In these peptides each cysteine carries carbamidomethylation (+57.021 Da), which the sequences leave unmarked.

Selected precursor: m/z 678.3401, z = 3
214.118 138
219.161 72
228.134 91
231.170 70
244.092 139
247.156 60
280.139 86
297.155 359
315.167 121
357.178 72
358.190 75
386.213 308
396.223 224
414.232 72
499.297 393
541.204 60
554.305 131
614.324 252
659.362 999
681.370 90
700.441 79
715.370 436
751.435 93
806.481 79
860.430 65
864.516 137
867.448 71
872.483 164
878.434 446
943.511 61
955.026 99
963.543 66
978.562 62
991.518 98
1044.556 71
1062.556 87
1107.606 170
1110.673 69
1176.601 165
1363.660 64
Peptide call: (+43.01)-GLTVQQWDALYTDLPNR [high]
Mods: carbamylation on the N-terminus
Monoisotopic mass: 2032.0014 Da
Precursor error: -1.4 ppm
Explained intensity: 50%
Observed mass: 2031.998 Da
Stretches of unproven order: G1-L2, W7-D8, P15-R17
Marked peaks:
214.118 → b2+
228.134 → VQ internal
297.155 → b3-H2O+
315.167 → b3+
358.190 → y6++
386.213 → y3+
396.223 → b4-H2O+
414.232 → b4+
499.297 → y4+
614.324 → y5+
715.370 → y6+
860.430 → y7-H2O+
878.434 → y7+
991.518 → y8+
1062.556 → y9+
1363.660 → y11+

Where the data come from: Organism: Homo sapiens. Sample details: strain: BT-474; material: cultured breast cancer cells; extract: full proteome, hydrophilic strong anion exchange fractionation; fraction: 15. Proteins were subjected to digestion with trypsin. Fragmentation: HCD.